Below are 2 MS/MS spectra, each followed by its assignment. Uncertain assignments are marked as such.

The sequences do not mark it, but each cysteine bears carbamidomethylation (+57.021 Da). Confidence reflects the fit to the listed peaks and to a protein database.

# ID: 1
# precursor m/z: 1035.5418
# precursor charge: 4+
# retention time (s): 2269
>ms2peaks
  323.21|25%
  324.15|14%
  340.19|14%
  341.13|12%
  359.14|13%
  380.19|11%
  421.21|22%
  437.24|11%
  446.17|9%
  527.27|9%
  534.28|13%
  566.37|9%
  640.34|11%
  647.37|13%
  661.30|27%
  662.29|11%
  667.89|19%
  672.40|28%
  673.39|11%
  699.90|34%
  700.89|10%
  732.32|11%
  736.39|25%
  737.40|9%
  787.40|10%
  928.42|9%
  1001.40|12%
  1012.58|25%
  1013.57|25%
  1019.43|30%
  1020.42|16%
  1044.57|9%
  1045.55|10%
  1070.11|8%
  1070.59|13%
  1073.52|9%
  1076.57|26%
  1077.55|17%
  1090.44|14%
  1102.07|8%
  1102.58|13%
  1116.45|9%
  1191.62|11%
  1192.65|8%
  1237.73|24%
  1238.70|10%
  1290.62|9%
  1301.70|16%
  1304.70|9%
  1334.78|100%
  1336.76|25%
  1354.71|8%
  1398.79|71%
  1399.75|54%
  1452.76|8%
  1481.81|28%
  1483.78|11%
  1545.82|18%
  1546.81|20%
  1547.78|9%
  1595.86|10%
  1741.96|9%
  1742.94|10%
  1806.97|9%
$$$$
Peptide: TVAPSTCSKPTCPPPELLGGPSVFIFPPKPKDTLM[Oxidation]ISR - 0.40; something unlisted - 0.60
What each peak is:
667.89  y12-CH4SO^2
672.40  y6-CH4SO
699.90  y12^2
736.39  y6
1076.57  y9
1102.07  y20^2
1102.58  y20^2 isotope
1301.70  y11
1398.79  y12
1545.82  y13
1546.81  y28-H2O^2
1595.86  y29-NH3^2

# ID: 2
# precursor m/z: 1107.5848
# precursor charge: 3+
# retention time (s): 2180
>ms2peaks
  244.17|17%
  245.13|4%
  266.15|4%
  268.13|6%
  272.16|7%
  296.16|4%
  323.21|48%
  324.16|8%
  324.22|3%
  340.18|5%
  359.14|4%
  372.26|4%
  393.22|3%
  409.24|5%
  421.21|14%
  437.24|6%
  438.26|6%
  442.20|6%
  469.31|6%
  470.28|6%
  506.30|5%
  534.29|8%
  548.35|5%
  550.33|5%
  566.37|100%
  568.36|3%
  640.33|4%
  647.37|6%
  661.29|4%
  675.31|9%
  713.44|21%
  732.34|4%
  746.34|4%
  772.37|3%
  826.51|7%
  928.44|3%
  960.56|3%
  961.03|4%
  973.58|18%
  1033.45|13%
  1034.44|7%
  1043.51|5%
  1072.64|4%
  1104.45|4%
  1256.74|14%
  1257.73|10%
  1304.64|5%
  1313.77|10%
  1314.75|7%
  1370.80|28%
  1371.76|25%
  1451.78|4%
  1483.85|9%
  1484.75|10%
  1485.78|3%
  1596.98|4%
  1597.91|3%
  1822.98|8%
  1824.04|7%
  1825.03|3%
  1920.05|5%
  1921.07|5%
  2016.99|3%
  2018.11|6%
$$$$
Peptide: TVAPSTCSK[Methyl]PTCPPPELLGGPSVFIFPPKPK - 0.70; TVAPSTCSKPTCPPPE[Methyl]LLGGPSVFIFPPKPK - 0.10; something unlisted - 0.20
What each peak is under the best match:
244.17  y2
245.13  internal FP
272.16  b3
323.21  internal PPK
324.16  internal PPE
340.18  internal PEL
359.14  internal PTC
372.26  y3
421.21  internal PPPE
437.24  internal PPEL
469.31  y4
470.28  internal FPPK
534.29  internal PPPEL
566.37  y5
675.31  internal PSTCSK[Methyl]
713.44  y6
826.51  y7
928.44  b9-H2O
960.56  y18^2
973.58  y8
1043.51  b10
1072.64  y9
1256.74  y11
1304.64  b25^2
1313.77  y12
1370.80  y13
1483.85  y14
1596.98  y15

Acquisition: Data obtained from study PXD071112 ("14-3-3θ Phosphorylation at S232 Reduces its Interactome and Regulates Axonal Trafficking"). The sample originates from Mus musculus. Sample conditions: material: cerebral cortex; genotype: 14-3-3θ S232A knock-in; sex: female; time: 3 months of age; extract: anti-14-3-3θ immunoprecipitation. Enzyme used for proteolysis: trypsin. The peptide ions were fragmented by HCD; the mass spectrometer was LTQ Orbitrap Velos.